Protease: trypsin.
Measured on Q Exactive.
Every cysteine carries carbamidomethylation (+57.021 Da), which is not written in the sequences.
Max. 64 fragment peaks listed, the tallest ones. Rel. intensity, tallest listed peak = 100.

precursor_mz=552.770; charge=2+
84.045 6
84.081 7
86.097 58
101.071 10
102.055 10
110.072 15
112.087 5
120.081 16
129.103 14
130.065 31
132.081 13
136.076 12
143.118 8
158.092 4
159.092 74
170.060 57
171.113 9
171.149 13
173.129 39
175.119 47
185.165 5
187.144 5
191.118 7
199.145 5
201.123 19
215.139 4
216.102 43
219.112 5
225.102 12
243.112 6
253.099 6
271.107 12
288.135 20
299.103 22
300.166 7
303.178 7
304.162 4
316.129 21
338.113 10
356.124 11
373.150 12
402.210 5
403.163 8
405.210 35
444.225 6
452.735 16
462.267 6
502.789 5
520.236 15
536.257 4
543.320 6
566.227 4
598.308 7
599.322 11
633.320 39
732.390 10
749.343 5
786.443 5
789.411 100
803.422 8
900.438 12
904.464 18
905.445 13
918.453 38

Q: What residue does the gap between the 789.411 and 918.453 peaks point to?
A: The spacing comes out at 129.042. That corresponds to glutamate (E), residue mass 129.043.

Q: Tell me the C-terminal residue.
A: Arginine, R.

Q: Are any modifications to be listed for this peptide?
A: No reportable modification.

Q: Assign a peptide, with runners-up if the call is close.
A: WEGVLDTER
Est. probability: 99%

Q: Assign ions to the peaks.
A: y1 +R at 175.119, y2 +E at 304.162, y3 +T at 405.210, y4 +D at 520.236, y5 +L at 633.320, y6 +V at 732.390, y7 +G at 789.411, y8 +E at 918.453, b2 +WE at 316.129, b3 +G at 373.150, y1-NH3 at 158.092, y8-H2O at 900.438, a2 at 288.135, imm E-H2O at 84.045, imm L/I at 86.097, imm E at 102.055, imm R-NH3 at 112.087, imm W at 159.092

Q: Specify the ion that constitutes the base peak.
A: It is y7 at m/z 789.411: the last 7 residues (GVLDTER), charge 1+.